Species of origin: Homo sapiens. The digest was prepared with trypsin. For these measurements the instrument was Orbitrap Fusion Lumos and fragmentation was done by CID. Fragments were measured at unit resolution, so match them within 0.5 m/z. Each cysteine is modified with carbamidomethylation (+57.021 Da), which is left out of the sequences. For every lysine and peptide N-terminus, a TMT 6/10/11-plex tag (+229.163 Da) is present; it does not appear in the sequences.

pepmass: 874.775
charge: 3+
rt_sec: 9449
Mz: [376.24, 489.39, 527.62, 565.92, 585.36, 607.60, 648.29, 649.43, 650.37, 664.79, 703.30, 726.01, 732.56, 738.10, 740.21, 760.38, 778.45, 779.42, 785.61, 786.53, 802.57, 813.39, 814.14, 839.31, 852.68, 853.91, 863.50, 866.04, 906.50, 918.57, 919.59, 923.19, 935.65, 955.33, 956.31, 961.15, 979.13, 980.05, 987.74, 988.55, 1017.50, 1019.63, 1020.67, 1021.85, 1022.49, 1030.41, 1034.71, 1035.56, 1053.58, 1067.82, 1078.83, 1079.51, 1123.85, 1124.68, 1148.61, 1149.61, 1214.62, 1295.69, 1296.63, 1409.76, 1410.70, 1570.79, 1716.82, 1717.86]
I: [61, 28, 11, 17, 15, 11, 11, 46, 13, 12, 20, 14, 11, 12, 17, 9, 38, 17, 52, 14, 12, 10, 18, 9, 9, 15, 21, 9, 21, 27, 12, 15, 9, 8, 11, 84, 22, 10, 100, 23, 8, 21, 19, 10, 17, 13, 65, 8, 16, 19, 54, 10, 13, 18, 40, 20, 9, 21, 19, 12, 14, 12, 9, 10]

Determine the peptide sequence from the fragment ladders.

The precursor's neutral mass is 2621.303 Da, given m/z 874.775 and charge 3+.

y ladder as read from the C-terminus, with water plus a proton (19.018) as the base:
y1 376.24: +357.22 = K(+229.16)
y2 489.39: +113.15 = L/I
y3 649.43: +160.04 = C(+57.02)
y4 778.45: +129.02 = E
y5 906.50: +128.05 = Q
y6 1053.58: +147.08 = F
From the last y ion to the whole peptide (MH+): 1568.73 = a gap, left open

b ladder as read from the N-terminus, with a proton (1.007) as the base:
b? 585.36: +584.35 = a gap, left open
b? 732.56: +147.20 = F
b? 918.57: +186.01 = W
b? 1148.61: +230.04 = a gap, perhaps D + D, or E + T, or M + V
b? 1295.69: +147.08 = F
b? 1409.76: +114.07 = N
b? 1716.82: +307.06 = a gap, perhaps C(+57.02) + F, or C(+57.02) + M(+15.99)

Joining the ladders at b 1409.76 and y 1053.58: 159.98 = C(+57.02)

What the steps support is [584.35 Da]FW[230.04 Da]FNCFQECLK; they leave the rest open. Any L could be I.

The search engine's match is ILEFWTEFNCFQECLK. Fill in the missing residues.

[TMT6plex]-ILE accounts for the 584.35 gap (calc. 584.374).
TE accounts for the 230.04 gap (calc. 230.090).
Its calculated mass is 2621.306 Da, and the precursor gives 2621.303.

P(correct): 0.99
Identified fragments: 376.24 (y1) | 489.39 (y2) | 585.36 (b3) | 607.60 (y7^2) | 648.29 (b8^2) | 649.43 (y3) | 650.37 (y3 isotope) | 664.79 (y8^2) | 732.56 (b4) | 738.10 (y9^2) | 778.45 (y4) | 779.42 (y4 isotope) | 785.61 (b10^2) | 802.57 (y10^2) | 906.50 (y5) | 918.57 (b5) | 919.59 (b5 isotope) | 923.19 (b12^2) | 987.74 (b13^2) | 1019.63 (b6 or y13^2) | 1053.58 (y6) | 1067.82 (b14^2) | 1148.61 (b7) | 1149.61 (b7 isotope) | 1295.69 (b8) | 1296.63 (b8 isotope) | 1409.76 (b9) | 1716.82 (b11) | 1717.86 (b11 isotope)